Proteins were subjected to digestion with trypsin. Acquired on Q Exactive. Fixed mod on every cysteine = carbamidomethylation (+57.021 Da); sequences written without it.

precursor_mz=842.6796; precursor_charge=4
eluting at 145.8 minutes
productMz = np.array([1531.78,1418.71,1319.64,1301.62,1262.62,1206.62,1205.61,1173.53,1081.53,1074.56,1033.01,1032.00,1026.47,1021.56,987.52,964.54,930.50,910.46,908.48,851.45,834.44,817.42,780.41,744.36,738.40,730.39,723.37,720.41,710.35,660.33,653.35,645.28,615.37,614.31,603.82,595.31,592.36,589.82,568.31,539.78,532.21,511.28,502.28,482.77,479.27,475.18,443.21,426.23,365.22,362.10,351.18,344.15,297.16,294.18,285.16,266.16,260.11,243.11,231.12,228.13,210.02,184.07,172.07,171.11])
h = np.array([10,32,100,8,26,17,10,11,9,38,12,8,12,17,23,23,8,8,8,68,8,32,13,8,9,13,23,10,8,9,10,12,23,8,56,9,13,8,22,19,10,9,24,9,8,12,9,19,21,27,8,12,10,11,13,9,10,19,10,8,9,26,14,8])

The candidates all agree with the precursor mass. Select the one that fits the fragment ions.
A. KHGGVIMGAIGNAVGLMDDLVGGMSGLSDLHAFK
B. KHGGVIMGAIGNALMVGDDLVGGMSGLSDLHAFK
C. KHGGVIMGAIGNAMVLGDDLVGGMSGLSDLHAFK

Best fit: A
The b and y ions that match come to 31 for A, 29 for B and 29 for C.

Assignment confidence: 0.99
Fragment ions: y13 = 1319.64 | b9 = 851.45 | b13++ = 603.82 | y10 = 1074.56 | y14 = 1418.71 | y7 = 817.42 | internal-MDD = 362.10 | y12 = 1262.62 | y4 = 502.28 | y5 = 615.37 | b10 = 964.54 | y9 = 987.52 | b12++ = 568.31 | y3 = 365.22 | b9++ = 426.23 | internal-GNA = 243.11 | b13 = 1206.62 | b11 = 1021.56 | internal-GN = 172.07 | internal-IGN = 285.16 | b6 = 592.36 | y6 = 730.39 | b8 = 780.41 | y2 = 294.18 | y11 = 1205.61 | internal-MGA = 260.11 | b14++ = 653.35 | y15 = 1531.78 | b10++ = 482.77 | b11++ = 511.28 | y13++ = 660.33 | internal-DDLV = 443.21 | b13-NH3++ = 595.31 | y21++ = 1081.53 | b2 = 266.16 | b5 = 479.27 | b19-NH3++ = 910.46 | y13-H2O = 1301.62 | y8 = 930.50 | internal-HGGV = 351.18 | internal-AVG = 228.13 | internal-IG = 171.11 | y20++ = 1032.00